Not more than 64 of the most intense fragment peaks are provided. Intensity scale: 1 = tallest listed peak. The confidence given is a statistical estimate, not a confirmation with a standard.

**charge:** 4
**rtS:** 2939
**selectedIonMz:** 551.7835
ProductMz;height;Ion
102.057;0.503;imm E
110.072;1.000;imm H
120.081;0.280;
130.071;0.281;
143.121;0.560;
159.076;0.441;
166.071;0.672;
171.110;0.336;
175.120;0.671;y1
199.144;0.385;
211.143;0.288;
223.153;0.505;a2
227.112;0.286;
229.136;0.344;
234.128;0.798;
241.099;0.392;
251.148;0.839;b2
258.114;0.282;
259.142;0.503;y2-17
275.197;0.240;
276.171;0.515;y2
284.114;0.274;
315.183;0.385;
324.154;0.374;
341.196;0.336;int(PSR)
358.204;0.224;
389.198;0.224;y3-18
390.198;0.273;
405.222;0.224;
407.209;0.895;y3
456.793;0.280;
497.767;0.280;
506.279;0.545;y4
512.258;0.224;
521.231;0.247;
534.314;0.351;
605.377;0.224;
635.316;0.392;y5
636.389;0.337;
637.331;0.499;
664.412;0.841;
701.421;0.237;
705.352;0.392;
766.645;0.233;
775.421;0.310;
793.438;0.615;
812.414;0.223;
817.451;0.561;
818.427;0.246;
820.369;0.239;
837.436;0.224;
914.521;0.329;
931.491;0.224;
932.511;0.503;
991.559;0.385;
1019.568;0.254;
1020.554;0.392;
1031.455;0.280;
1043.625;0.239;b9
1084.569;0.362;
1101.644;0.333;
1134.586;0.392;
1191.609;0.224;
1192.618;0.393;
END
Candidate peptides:
1) IHPSRLPLEPEDGQEVMTR, probability 90%
Elemental formula: C94H154N28O31S | Intensity explained: 29% | Backbone bonds with an ion: 7 of 18 | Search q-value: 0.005 | Order not fixed by the main ion series: I1-H2, P3-E9, P10-Q14

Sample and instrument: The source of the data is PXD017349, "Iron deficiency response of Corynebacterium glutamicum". Biological source: Corynebacterium glutamicum ATCC 13032. Experimental condition: strain: ATCC 13032; genotype: wild type; material: cells; medium: glucose minimal medium; time: late exponential phase; treatment: regular iron; dose: 36 µM iron. Proteins were proteolysed with trypsin. Acquisition was done on TripleTOF 6600.